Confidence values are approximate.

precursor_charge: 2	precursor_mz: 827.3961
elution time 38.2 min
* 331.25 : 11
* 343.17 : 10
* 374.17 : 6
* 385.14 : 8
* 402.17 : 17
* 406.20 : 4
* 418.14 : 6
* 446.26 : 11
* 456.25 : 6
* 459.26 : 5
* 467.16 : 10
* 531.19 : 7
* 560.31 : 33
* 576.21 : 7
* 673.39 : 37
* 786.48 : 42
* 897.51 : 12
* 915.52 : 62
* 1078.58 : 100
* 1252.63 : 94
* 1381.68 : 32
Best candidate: TGNEC[Propionamide]YELLNDLAK [90%]
Monoisotopic mass: 1652.7716 Da
Backbone bonds with an ion: 8 of 13
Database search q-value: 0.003
Observed mass: 1652.778 Da
Marked peaks: 1078.58 = y9 | 1252.63 = y10 | 915.52 = y8 | 786.48 = y7 | 673.39 = y6 | 560.31 = y5 | 1381.68 = y11 | 897.51 = y8-H2O | 446.26 = y4 | 385.14 = b4-NH3 | 576.21 = b5 | 456.25 = internal LLND

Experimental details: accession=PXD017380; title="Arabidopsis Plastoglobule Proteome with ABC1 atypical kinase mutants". The sample was sourced from Arabidopsis thaliana. Sample conditions: strain: Col-0; time: 2.5 weeks growth; medium: soil, 16 hour photoperiod. Digested with trypsin. Acquisition was done on Q Exactive.